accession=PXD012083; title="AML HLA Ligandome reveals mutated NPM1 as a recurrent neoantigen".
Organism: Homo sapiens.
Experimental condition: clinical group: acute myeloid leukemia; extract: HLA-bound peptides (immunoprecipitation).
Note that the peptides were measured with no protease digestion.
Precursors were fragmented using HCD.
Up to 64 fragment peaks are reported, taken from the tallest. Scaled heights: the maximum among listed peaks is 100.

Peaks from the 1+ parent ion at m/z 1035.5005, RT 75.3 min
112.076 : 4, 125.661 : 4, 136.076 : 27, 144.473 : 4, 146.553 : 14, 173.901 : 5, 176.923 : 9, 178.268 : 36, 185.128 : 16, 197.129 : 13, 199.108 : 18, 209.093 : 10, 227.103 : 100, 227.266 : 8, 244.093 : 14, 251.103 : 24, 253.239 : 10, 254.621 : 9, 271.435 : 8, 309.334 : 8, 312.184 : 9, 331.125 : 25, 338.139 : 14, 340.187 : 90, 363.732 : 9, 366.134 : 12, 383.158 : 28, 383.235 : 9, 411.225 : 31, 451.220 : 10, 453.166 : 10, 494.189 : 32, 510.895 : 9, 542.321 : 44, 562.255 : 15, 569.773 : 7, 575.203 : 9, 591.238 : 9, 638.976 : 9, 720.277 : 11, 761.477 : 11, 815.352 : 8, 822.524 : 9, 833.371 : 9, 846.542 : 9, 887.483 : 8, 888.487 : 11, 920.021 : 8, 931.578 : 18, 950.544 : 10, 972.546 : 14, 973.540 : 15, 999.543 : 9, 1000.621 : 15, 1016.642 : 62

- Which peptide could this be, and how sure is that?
  YSDQPEIAL (99%)

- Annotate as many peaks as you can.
  340.19,int PEI
542.32,y5
494.19,b4
411.23,int PEIA
136.08,immonium Y
331.13,int SDQ
251.10,b2
185.13,y2-H2O
338.14,a3
366.13,b3
720.28,b6
591.24,b5
833.37,b7
815.35,b7-H2O

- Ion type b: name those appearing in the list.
  b2, b3, b4, b5, b6 and b7.

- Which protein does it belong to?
  Tetratricopeptide repeat protein 8 (TTC8, Q8TAM2), residues 364 to 372.